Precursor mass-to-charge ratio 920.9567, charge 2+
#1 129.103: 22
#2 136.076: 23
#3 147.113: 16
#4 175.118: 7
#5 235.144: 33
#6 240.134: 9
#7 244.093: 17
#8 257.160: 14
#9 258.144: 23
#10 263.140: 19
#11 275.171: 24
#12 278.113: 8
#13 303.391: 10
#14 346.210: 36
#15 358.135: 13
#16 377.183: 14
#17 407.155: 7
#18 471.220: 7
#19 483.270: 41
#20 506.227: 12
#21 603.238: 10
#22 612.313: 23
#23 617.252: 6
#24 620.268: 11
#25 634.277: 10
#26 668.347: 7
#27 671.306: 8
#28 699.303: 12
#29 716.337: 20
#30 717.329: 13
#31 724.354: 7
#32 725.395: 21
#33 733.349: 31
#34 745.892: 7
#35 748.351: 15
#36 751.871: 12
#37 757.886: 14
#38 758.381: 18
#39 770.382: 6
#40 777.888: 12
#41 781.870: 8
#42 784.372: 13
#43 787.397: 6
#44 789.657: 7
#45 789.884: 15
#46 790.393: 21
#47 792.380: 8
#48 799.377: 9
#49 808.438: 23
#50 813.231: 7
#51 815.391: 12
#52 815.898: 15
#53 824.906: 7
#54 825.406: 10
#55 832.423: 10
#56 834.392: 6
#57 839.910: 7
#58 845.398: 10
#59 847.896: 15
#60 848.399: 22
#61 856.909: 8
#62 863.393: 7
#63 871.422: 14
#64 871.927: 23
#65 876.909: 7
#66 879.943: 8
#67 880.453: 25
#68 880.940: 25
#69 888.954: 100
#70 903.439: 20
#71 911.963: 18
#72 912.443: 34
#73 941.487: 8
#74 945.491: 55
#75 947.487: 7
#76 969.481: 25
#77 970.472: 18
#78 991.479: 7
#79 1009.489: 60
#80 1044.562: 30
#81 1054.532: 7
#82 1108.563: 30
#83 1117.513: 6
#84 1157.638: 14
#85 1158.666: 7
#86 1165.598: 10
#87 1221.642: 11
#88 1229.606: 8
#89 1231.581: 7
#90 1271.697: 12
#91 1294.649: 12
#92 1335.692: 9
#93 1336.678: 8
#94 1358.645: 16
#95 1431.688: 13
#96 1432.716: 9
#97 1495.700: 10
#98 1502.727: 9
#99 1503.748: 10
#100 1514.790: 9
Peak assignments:
y1 +K: 147.113
y2 +Q: 275.171
y3 +A: 346.210
y4 +H: 483.270
y5 +E: 612.313
y6 +I: 725.395
y8 +HM(+15.99): 1009.489
y9 +V: 1108.563
y10 +L: 1221.642
y11 +N: 1335.692
y11^2+: 668.347
y13^2+ +NE: 789.884
y14^2+ +Y: 871.422
b2 +VY: 263.140
b3 +N: 377.183
b4 +E: 506.227
b5 +N: 620.268
b6 +L: 733.349
b7 +V: 832.423
b8 +H: 969.481
b10 +M(+15.99)I: 1229.606
b11 +E: 1358.645
b12 +H: 1495.700
b12^2+: 748.351
b14^2+ +AQ: 847.896
y1-H2O: 129.103
y2-H2O: 257.160
y2-NH3: 258.144
y7-CH4SO: 808.438
y8-CH4SO: 945.491
y8-H2O: 991.479
y9-CH4SO: 1044.562
y10-CH4SO: 1157.638
y12-NH3^2+: 724.354
y13-CH4SO^2+: 757.886
b5-NH3: 603.238
b7-NH3: 815.391
b10-CH4SO: 1165.598
b11-CH4SO: 1294.649
b11-NH3^2+: 671.306
a2: 235.144
a8: 941.487
prec-CH4SO^2+: 888.954
prec-H2O^2+: 911.963
prec-NH3^2+: 912.443
internal NE: 244.093
internal YN: 278.113
internal NEN: 358.135
internal YNE: 407.155
internal NENL: 471.220
immonium Y: 136.076
y13-CH4SO^2+ 13C: 758.381
y13^2+ 13C: 790.393
b14^2+ 13C: 848.399
y14^2+ 13C: 871.927
Proposed peptide: VYNENLVHM(+15.99)IEHAQK [near certain, 99%]
Mods: oxidation on M9; Chemical formula: C80H125N23O25S; Share of listed intensity explained: 71%; Measured neutral mass: 1839.899 Da; Residues whose order the peaks leave open: none

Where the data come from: The sample analysed here came from Homo sapiens. Conditions of this sample: material: cells; extract: anti-Flag immunoprecipitation. The proteins were cleaved with trypsin. Peptides were fragmented with HCD and the spectra were recorded on Q Exactive HF.